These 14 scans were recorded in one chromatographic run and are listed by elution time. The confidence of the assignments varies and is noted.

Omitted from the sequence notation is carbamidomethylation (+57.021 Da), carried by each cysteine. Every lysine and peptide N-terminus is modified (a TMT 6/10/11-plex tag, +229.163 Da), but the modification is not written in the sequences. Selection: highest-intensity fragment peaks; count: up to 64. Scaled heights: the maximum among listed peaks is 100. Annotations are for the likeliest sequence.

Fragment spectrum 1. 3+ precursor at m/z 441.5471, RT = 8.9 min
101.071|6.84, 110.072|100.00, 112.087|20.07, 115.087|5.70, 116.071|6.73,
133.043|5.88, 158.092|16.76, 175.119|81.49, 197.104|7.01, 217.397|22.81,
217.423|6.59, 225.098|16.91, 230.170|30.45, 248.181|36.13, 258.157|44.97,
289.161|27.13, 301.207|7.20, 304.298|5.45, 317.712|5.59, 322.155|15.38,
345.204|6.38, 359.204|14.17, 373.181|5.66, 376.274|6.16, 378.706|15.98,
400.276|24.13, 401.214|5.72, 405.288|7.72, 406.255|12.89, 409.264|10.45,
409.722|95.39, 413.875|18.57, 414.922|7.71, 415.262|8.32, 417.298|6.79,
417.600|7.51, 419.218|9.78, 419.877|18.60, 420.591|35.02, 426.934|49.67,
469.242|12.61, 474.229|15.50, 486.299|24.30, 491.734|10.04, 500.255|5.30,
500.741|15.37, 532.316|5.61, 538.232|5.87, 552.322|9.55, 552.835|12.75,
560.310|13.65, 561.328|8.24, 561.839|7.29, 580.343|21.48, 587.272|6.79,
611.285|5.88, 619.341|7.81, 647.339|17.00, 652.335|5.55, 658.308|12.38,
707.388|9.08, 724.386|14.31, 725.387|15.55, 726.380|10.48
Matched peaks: 175.119 y1; 322.155 y2; 538.232 y4; 400.276 b2; 560.310 b3; 647.339 b4; 500.741 b7^2+; 158.092 y1-17; 258.157 y2-64; 474.229 y4-64; 491.734 b7-18^2+; 532.316 a3; 619.341 a4; 419.877 precursor-64^3+; 110.072 H immonium; 112.087 R-17 immonium; 133.043 C(cam) immonium; 230.170 whole tag
Possible peptides:
* IGCSHTDM[+15.9949]R as its M+1 isotope (almost certain)
Matched intensity: 40%; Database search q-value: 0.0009

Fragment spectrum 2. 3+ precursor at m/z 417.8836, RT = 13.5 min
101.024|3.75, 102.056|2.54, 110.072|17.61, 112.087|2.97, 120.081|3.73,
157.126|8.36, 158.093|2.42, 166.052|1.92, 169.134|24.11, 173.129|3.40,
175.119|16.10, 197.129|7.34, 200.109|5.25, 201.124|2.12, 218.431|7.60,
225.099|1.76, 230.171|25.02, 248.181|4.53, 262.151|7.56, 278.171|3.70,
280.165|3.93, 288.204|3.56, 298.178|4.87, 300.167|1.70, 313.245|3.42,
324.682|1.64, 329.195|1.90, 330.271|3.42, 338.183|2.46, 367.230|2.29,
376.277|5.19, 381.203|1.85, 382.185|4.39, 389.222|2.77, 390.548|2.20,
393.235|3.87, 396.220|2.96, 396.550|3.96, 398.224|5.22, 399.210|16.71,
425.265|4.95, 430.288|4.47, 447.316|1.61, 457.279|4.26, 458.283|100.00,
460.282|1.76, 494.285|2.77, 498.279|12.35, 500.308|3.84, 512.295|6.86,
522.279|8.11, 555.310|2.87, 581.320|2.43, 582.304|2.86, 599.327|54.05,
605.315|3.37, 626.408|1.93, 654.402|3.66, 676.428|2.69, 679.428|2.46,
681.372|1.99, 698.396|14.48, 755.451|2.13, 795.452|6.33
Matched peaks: 175.119 y1; 288.204 y2; 425.265 y3; 512.295 y4; 393.235 b1; 522.279 b2; 158.093 y1-17; 605.315 b3-64; 494.285 a2; 396.550 precursor-64^3+; 102.056 E immonium; 110.072 H immonium; 112.087 R-17 immonium; 230.171 whole tag
Possible peptides:
* YEM[+15.9949]ASHLR (highly likely)
Matched intensity: 22%; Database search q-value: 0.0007

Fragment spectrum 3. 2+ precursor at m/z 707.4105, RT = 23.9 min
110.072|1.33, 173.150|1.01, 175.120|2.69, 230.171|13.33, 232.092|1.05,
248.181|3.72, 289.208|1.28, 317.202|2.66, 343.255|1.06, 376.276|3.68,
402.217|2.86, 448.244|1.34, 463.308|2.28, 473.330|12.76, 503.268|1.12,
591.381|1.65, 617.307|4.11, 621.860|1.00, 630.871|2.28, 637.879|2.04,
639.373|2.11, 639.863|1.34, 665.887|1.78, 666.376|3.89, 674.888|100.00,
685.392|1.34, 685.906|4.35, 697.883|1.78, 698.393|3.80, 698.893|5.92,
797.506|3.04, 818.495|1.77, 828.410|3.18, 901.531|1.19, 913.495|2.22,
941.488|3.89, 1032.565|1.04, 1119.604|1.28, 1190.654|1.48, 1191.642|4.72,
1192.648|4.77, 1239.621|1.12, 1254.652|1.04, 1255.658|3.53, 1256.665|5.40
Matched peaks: 376.276 y1; 473.330 y2; 797.506 y5; 402.217 b2; 503.268 b3; 617.307 b4; 828.410 b6; 941.488 b7; 913.495 a7; 698.393 precursor-18^2+; 698.893 precursor-17^2+; 230.171 whole tag
Possible peptides:
* GDTNPNIPK (almost certain)
Matched intensity: 26%; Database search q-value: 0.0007

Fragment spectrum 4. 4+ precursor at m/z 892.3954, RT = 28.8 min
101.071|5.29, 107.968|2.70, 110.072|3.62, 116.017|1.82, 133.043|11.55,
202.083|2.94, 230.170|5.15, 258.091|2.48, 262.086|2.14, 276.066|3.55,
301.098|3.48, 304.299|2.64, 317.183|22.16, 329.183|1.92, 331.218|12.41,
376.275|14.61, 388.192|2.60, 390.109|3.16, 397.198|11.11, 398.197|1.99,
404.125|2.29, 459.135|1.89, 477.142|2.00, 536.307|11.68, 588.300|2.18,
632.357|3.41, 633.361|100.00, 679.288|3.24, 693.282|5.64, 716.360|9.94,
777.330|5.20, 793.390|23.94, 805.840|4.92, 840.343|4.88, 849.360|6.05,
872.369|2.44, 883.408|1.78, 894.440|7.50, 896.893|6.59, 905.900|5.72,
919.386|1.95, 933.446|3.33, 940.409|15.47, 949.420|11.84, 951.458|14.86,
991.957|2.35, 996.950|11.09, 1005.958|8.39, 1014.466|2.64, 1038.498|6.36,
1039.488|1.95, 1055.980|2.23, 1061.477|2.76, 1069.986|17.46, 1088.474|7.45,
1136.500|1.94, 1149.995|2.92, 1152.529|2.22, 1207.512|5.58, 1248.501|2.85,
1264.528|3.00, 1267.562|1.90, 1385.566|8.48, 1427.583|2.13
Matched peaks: 376.275 y1; 536.307 y2; 633.361 y3; 317.183 y3^2+; 793.390 y4; 397.198 y4^2+; 894.440 y5; 951.458 y6; 1038.498 y7; 1152.529 y8; 1267.562 y9; 1427.583 y10; 331.218 b1; 588.300 b3; 716.360 b4; 1088.474 b7; 1248.501 b8; 1385.566 b9; 693.282 b9^2+; 777.330 b11^2+; 805.840 b12^2+; 849.360 b13^2+; 905.900 b14^2+; 949.420 b15^2+; 1005.958 b16^2+; 1069.986 b17^2+; 1149.995 b18^2+; 1207.512 b19^2+; 1264.528 b20^2+; 933.446 y6-18; 840.343 b13-18^2+; 896.893 b14-18^2+; 940.409 b15-18^2+; 996.950 b16-18^2+; 1061.477 b17-17^2+; 202.083 int. NS; 258.091 int. PC; 262.086 int. TC; 276.066 int. CD; 329.183 int. SLQ; 390.109 int. CDN; 404.125 int. QCD; 477.142 int. CDNS; 101.071 Q immonium; 110.072 H immonium; 133.043 C(cam) immonium; 230.170 whole tag
Possible peptides:
* TPCQPCDCHPAGSLSLQCDNSGTCPCK as its M+1 isotope (almost certain)
Matched intensity: 91%; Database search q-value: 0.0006

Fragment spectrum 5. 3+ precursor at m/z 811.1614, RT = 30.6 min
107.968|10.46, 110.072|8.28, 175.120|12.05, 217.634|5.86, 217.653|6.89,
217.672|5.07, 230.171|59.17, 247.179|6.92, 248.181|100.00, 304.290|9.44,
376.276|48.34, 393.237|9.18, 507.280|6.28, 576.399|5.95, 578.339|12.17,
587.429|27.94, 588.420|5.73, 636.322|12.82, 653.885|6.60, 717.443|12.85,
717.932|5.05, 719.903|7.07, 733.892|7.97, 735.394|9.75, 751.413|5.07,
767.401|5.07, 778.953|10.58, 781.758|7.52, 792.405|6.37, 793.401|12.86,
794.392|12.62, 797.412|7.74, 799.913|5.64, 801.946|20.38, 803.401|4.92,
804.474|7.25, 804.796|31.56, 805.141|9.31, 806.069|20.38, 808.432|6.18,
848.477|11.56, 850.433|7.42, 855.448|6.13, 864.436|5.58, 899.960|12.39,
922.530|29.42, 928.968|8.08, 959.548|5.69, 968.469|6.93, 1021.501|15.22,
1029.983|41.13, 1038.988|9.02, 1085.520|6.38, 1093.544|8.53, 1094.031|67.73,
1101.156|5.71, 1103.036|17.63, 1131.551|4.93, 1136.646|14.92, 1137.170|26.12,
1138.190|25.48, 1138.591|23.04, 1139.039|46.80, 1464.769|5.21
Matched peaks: 376.276 y1; 576.399 y3; 717.443 y8^2+; 922.530 y12^2+; 587.429 b1; 805.141 precursor-17^3+; 230.171 whole tag
Possible peptides:
* KPPTDEELKETVK as its M+1 isotope (about even)

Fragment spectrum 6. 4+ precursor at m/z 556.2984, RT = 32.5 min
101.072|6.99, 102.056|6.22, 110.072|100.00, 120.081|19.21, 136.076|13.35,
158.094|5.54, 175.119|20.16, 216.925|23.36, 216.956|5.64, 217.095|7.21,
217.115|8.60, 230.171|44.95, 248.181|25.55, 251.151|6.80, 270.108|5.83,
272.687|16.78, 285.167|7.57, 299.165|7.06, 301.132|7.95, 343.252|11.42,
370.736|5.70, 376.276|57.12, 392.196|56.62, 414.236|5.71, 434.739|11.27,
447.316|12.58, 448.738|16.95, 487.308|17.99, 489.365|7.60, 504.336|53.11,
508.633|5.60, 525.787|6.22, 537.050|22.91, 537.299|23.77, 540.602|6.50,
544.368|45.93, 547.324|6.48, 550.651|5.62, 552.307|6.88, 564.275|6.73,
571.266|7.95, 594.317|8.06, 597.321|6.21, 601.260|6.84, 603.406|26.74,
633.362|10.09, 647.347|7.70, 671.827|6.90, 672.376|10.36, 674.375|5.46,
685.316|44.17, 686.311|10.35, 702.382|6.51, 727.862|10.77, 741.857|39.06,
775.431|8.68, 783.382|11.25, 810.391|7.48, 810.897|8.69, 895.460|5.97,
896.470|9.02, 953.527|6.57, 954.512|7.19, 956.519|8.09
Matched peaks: 376.276 y1; 504.336 y2; 603.406 y3; 370.736 y4^2+; 343.252 b1; 487.308 b3; 647.347 b4; 810.391 b12^2+; 101.072 Q immonium; 102.056 E immonium; 110.072 H immonium; 230.171 whole tag; 810.897 b12^2+ 13C
Possible peptides:
* IGSCTQQDVELHVQK + a sodium ion in place of a proton (+21.982 Da) (site open) (highly likely)

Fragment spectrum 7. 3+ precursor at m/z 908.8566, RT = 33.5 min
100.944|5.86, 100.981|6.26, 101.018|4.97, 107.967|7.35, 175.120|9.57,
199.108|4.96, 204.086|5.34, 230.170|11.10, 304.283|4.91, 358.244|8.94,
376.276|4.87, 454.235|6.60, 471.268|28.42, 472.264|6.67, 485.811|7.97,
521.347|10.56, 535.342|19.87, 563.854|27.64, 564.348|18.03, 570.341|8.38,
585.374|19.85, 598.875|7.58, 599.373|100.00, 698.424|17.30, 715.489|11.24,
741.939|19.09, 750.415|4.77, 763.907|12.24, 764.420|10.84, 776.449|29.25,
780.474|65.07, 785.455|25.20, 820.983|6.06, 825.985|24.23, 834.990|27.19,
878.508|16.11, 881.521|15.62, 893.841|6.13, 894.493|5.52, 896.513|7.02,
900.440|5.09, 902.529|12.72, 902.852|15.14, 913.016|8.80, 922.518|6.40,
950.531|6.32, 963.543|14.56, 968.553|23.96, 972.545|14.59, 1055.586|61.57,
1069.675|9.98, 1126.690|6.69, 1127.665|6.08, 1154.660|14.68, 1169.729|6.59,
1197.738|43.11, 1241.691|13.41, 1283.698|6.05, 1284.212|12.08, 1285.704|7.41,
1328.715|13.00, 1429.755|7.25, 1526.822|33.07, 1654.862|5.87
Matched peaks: 175.120 y1; 471.268 y5; 570.341 y6; 780.474 y8; 881.521 y9; 968.553 y10; 1055.586 y11; 1154.660 y12; 1241.691 y13; 1328.715 y14; 1429.755 y15; 1526.822 y16; 763.907 y16^2+; 1654.862 y18; 715.489 b2; 358.244 b2^2+; 485.811 b5^2+; 1069.675 b6; 535.342 b6^2+; 1126.690 b7; 563.854 b7^2+; 1197.738 b8; 599.373 b8^2+; 698.424 b10^2+; 741.939 b11^2+; 785.455 b12^2+; 834.990 b13^2+; 878.508 b14^2+; 972.545 b16^2+; 454.235 y5-17; 950.531 y10-18; 776.449 b12-18^2+; 825.985 b13-18^2+; 913.016 b15-18^2+; 963.543 b16-18^2+; 902.529 precursor-18^3+; 902.852 precursor-17^3+; 199.108 int. PT; 230.170 whole tag
Possible peptides:
* QKPTGVGAPTSSVSSTPLVGPAAR as its M+1 isotope (almost certain)
Matched intensity: 81%; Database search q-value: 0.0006

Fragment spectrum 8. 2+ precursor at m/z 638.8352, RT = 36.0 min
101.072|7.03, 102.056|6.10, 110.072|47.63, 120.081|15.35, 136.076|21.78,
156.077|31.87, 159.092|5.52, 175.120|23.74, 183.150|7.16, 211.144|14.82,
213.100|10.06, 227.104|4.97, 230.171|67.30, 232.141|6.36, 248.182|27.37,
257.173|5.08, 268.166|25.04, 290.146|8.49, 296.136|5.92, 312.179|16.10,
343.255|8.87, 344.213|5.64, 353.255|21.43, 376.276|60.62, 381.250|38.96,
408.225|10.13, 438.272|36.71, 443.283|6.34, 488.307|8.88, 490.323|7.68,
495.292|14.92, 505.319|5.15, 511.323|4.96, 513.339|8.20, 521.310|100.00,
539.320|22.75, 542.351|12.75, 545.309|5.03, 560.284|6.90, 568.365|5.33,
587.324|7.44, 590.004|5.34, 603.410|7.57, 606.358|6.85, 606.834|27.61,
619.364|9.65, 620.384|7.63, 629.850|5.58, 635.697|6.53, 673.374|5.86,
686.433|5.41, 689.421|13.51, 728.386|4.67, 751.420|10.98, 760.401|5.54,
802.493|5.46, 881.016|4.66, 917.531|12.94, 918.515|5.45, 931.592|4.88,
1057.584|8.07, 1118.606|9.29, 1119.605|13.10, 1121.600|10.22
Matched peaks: 156.077 y1; 213.100 y2; 344.213 b1; 443.283 b2; 542.351 b3; 689.421 b4; 917.531 b6; 1121.600 b8; 296.136 y3-64; 1057.584 b8-64; 606.834 precursor-64^2+; 110.072 H immonium; 120.081 F immonium; 230.171 whole tag
Possible peptides:
* NVVFIDM[+15.9949]GH (highly likely)
Matched intensity: 29%; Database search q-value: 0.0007

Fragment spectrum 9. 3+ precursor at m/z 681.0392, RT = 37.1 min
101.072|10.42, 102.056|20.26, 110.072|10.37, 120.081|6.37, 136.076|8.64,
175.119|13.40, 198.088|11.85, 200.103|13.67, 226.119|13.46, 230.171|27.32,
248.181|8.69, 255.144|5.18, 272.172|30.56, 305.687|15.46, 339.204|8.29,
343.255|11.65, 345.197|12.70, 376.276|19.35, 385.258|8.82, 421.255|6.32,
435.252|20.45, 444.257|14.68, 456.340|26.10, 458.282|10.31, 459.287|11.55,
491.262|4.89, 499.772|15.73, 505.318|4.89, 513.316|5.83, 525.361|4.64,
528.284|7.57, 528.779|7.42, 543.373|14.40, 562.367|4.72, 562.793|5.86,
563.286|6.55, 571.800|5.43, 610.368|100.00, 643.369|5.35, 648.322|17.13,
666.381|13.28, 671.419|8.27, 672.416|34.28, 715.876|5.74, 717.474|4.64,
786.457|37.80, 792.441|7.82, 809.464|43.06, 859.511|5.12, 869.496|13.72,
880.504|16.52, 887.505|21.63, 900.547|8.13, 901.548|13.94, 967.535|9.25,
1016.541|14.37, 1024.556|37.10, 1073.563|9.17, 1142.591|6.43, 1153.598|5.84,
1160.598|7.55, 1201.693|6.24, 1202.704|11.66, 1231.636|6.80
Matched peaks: 175.119 y1; 272.172 y2; 385.258 y3; 513.316 y4; 610.368 y5; 305.687 y5^2+; 809.464 y7; 880.504 y8; 967.535 y9; 1024.556 y10; 1153.598 y11; 343.255 b1; 456.340 b2; 543.373 b3; 672.416 b4; 786.457 b5; 887.505 b6; 1016.541 b7; 1073.563 b8; 1160.598 b9; 1231.636 b10; 255.144 y2-17; 792.441 y7-17; 525.361 b3-18; 869.496 b6-18; 1142.591 b9-18; 859.511 a6; 200.103 int. AQ; 226.119 int. PQ; 339.204 int. PQL; 101.072 Q immonium; 102.056 E immonium; 230.171 whole tag
Possible peptides:
* LISENTEGSAQAPQLPR as its M+1 isotope (almost certain)
Matched intensity: 67%; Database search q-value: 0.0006

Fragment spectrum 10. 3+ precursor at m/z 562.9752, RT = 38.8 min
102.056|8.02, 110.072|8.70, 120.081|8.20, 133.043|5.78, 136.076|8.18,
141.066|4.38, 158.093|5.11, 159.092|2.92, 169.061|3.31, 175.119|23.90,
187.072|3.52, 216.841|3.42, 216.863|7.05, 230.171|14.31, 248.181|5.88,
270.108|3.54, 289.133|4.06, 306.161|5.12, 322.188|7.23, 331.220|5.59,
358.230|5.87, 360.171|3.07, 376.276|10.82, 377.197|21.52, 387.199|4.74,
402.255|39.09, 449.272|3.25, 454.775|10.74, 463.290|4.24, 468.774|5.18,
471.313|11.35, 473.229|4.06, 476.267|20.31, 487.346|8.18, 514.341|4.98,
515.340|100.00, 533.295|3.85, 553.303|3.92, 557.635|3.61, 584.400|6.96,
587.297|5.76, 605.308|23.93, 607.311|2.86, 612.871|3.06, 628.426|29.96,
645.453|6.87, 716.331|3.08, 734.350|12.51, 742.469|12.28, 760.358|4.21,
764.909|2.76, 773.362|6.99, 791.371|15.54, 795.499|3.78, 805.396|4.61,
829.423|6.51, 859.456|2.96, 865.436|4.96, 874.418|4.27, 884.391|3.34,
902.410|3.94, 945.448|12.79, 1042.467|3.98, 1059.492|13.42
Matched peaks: 175.119 y1; 306.161 y2; 377.197 y3; 476.267 y4; 605.308 y5; 734.350 y6; 791.371 y7; 874.418 y8; 945.448 y9; 473.229 y9^2+; 1059.492 y10; 331.220 b1; 402.255 b2; 515.340 b3; 628.426 b4; 742.469 b5; 158.093 y1-17; 289.133 y2-17; 360.171 y3-17; 587.297 y5-18; 716.331 y6-18; 773.362 y7-18; 1042.467 y10-17; 795.499 b6-18; 487.346 a3; 141.066 int. T[-18.0106]G; 169.061 int. GE-18; 187.072 int. GE; 270.108 int. T[-18.0106]GE; 102.056 E immonium; 230.171 whole tag
Possible peptides:
* TALINAT[-18.0106]GEEVAMR (highly likely)
Matched intensity: 70%; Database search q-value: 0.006

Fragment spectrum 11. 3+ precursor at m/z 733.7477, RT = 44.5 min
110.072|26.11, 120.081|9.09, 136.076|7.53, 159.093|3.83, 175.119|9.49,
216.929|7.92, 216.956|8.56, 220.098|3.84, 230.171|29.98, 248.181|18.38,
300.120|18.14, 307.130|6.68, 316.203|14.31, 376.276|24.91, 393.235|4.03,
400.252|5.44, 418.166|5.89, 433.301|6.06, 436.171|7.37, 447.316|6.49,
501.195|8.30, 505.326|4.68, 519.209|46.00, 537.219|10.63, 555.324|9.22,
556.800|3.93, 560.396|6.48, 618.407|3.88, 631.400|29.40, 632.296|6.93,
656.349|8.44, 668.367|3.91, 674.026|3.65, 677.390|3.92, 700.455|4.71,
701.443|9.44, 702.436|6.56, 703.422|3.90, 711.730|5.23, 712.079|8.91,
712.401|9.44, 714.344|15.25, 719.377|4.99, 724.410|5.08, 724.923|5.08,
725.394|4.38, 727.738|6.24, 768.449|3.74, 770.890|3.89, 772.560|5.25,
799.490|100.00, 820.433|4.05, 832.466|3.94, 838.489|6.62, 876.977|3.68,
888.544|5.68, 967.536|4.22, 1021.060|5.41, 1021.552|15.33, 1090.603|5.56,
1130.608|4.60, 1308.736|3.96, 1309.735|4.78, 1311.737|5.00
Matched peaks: 376.276 y1; 447.316 y2; 560.396 y3; 772.560 y5; 555.324 y8^2+; 656.349 y10^2+; 888.544 b3; 1090.603 b5; 714.344 b8^2+; 770.890 b9^2+; 820.433 b10^2+; 876.977 b11^2+; 727.738 precursor-18^3+; 159.093 W immonium; 230.171 whole tag
Possible peptides:
* WKDSDEADLVLAK, carrying a sodium ion in place of a proton (+21.982 Da) at an undetermined site (highly likely)

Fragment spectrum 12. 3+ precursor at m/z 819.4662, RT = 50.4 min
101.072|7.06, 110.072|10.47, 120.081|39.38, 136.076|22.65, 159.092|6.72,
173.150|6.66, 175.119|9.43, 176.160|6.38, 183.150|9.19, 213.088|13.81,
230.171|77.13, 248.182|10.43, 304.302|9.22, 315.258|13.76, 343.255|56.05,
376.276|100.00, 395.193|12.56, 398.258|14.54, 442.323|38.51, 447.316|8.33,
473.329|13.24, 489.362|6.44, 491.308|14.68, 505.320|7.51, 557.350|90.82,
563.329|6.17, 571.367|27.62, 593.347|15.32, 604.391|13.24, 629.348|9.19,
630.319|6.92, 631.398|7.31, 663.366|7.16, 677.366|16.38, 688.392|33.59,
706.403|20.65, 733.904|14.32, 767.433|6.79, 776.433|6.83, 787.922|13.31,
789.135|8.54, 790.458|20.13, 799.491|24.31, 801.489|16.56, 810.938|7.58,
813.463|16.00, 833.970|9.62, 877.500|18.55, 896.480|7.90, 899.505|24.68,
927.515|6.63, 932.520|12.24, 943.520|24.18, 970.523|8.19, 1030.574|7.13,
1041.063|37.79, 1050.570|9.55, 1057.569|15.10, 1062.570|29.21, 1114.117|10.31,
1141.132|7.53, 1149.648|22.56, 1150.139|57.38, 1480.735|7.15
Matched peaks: 376.276 y1; 491.308 y2; 604.391 y3; 790.458 y4; 877.500 y5; 943.520 y11^2+; 629.348 y11^3+; 1057.569 y13^2+; 343.255 b1; 571.367 b3; 677.366 b7^2+; 733.904 b8^2+; 833.970 b10^2+; 1041.063 b13^2+; 593.347 b6-17^2+; 315.258 a1; 813.463 precursor-18^3+; 159.092 W immonium; 230.171 whole tag
Possible peptides:
* ILDKCNEIISWLDK with a sodium ion in place of a proton (+21.982 Da); the site is not settled (highly likely)

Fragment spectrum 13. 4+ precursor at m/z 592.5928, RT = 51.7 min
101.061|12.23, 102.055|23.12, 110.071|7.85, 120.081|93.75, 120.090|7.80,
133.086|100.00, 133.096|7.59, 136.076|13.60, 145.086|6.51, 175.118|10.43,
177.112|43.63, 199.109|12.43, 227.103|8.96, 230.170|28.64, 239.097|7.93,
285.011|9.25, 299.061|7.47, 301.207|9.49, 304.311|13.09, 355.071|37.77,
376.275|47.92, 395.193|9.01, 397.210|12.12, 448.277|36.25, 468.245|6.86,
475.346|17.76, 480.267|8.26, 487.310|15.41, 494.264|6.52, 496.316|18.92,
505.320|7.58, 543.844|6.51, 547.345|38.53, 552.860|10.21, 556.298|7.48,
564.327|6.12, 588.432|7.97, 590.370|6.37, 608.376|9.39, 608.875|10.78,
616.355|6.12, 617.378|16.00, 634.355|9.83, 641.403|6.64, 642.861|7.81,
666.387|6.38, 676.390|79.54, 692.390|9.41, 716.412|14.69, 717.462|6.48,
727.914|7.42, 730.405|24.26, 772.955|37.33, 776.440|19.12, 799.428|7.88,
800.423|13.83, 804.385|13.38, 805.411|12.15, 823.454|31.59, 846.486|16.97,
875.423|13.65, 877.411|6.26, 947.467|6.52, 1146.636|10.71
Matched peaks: 376.275 y1; 505.320 y2; 634.355 y3; 496.316 y4^2+; 552.860 y5^2+; 617.378 y6^2+; 716.412 y8^2+; 772.955 y9^2+; 846.486 y10^2+; 301.207 b1; 448.277 b2; 547.345 b3; 676.390 b4; 823.454 b5; 487.310 y2-18; 616.355 y3-18; 543.844 y5-18^2+; 608.376 y6-18^2+; 666.387 y7-17^2+; 102.055 E immonium; 120.081 F immonium; 230.170 whole tag; 608.875 y6-18^2+ 13C
Possible peptides:
* AFVEFLT[-18.0106]DEIKEEK (about even)
* AFVEFLTD[-18.0106]EIKEEK (less likely)
* AFVEFLTDE[-18.0106]IKEEK (less likely)
These differ only in where the modification sits.

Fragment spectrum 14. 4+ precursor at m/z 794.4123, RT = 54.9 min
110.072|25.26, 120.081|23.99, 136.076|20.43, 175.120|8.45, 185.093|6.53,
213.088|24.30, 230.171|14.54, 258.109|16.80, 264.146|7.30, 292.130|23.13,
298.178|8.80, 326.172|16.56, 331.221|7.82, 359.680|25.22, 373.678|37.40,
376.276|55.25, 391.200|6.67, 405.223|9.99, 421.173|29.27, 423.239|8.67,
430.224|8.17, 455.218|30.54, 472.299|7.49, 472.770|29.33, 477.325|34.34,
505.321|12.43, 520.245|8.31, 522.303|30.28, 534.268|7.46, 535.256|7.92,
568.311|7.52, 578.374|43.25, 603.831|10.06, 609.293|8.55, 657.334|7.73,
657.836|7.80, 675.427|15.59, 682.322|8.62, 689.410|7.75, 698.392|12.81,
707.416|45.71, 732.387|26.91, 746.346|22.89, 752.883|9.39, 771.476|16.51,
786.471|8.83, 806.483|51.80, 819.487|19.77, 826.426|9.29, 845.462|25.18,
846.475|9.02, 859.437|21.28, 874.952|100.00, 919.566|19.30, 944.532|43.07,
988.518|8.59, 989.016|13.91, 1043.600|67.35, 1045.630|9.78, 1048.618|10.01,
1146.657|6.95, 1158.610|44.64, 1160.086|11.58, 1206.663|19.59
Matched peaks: 175.120 y1; 331.221 b1; 845.462 b6; 944.532 b7; 1043.600 b8; 136.076 Y immonium; 230.171 whole tag
Possible peptides:
* TIQDGTVVLM[+15.9949]ATYDDGATKLTEEAR as its M+2 isotope (about even)

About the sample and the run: Source species: Rattus norvegicus. Conditions of this sample: material: adenohypophysis; multiplexed conditions: negative control and GnRH (gonadorelin) treated. Proteins were proteolysed with trypsin. Spectra from Q Exactive HF, fragmentation method HCD.